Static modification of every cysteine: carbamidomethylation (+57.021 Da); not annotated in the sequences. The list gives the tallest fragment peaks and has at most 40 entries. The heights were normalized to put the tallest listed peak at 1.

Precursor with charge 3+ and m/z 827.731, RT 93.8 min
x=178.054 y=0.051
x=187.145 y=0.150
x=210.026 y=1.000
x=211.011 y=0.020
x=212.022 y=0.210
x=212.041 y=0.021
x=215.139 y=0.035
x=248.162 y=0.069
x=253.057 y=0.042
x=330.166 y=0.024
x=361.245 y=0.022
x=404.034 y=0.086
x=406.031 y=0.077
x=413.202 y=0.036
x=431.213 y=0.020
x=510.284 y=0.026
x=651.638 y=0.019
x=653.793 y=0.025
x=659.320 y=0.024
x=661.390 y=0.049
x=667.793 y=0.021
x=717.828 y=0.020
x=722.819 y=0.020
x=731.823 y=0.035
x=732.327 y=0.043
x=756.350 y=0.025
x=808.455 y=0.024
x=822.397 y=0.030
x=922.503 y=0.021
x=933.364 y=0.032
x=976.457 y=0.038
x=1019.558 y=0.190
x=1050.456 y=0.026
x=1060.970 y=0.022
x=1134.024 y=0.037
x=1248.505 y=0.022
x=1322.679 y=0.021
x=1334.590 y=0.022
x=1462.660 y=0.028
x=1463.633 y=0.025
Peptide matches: {"TLDTVH[+15.9949]HDDFHQPNFTGAAITK": "35%", "TLDTVHH[+15.9949]DDFHQPNFTGAAITK": "35%", "TLDTVHHDDFH[+15.9949]QPNFTGAAITK": "5%", "another sequence or form": "25%"}
Peak assignments (best match):
187.145 → a(2)
215.139 → b(2)
248.162 → y(2)
330.166 → b(3)
361.245 → y(3)
413.202 → b(4)-H2O
431.213 → b(4)
510.284 → y(10)^2
661.390 → y(7)
667.793 → b(11)^2
722.819 → b(12)-H2O^2
731.823 → b(12)^2
732.327 → b(12)^2 M+1
808.455 → y(8)
822.397 → y(15)-H2O^2
922.503 → y(9)
976.457 → y(17)^2
1019.558 → y(10)
1050.456 → b(9)
1060.970 → b(19)^2
1134.024 → y(20)^2
1334.590 → b(11)
1462.660 → b(12)

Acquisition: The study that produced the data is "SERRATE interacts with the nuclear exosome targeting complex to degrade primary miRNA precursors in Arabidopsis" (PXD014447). Species: Arabidopsis thaliana. The proteins were cleaved with trypsin. Data were collected on Q Exactive.